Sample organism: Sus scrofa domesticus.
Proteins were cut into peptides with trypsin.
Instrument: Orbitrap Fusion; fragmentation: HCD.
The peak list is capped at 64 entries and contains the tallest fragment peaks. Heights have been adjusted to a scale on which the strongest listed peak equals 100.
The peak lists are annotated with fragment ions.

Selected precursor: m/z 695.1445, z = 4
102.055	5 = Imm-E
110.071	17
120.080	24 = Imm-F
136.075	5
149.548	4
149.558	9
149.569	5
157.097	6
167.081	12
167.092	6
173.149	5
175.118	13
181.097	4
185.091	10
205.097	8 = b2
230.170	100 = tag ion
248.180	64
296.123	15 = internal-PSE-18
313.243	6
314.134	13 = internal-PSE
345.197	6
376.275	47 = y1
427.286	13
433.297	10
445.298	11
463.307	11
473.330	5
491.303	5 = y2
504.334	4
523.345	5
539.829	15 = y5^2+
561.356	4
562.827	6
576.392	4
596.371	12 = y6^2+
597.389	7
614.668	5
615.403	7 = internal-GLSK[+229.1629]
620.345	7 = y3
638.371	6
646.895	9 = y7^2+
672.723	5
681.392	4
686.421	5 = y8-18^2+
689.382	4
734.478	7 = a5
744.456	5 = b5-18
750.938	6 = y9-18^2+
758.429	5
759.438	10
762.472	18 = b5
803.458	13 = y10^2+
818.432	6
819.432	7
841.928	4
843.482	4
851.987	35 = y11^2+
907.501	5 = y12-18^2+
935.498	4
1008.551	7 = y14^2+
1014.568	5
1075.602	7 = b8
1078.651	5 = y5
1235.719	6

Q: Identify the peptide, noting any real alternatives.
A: FGLSK[+229.1629]PSEPSEPTITK[+229.1629]EDK[+229.1629] (99%)

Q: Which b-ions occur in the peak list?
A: b2, b5 and b8.